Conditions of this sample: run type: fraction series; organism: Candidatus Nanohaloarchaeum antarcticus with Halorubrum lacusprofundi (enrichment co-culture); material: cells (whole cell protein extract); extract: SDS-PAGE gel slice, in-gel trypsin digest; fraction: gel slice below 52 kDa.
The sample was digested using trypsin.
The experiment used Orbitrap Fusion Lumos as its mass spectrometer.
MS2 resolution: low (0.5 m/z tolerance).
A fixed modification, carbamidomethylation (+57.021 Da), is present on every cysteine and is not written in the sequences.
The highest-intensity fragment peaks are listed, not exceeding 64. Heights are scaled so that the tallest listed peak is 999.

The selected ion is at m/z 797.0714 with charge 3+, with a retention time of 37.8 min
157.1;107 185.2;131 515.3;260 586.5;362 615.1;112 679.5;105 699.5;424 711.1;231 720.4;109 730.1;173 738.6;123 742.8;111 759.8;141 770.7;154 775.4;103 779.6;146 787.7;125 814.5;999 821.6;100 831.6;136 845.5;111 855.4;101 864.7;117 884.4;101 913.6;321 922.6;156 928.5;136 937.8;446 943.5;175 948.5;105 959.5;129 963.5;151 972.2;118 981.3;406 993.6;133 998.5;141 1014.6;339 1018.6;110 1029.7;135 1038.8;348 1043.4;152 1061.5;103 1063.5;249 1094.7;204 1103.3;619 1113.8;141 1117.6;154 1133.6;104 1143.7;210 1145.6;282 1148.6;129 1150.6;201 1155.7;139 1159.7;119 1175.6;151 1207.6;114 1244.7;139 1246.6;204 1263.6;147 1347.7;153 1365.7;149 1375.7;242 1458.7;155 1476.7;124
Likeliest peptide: ALEDSPDRNFTETVDLAINLR
Confidence in the match: 99%
Also possible: nothing close
Modifications: none | Precursor error: +0.1 ppm | Explained intensity: 58% | Observed mass: 2388.192 Da
Fragment annotation:
mz,ion
157.1,a2+ or y1-H2O+
185.2,b2+
515.3,y4+
586.5,y5+
679.5,b12-H2O++
699.5,y6+
779.6,b14-H2O++
814.5,y7+
831.6,y14++
884.4,b8+
913.6,y8+
937.8,y16++
972.2,y17-H2O++
981.3,y17++
998.5,b9+
1014.6,y9+
1029.7,y18-H2O++
1038.8,y18++
1103.3,y19++
1143.7,y10+
1145.6,b10+
1159.7,y20++
1244.7,y11+
1246.6,b11+
1375.7,b12+
1458.7,b13-H2O+
1476.7,b13+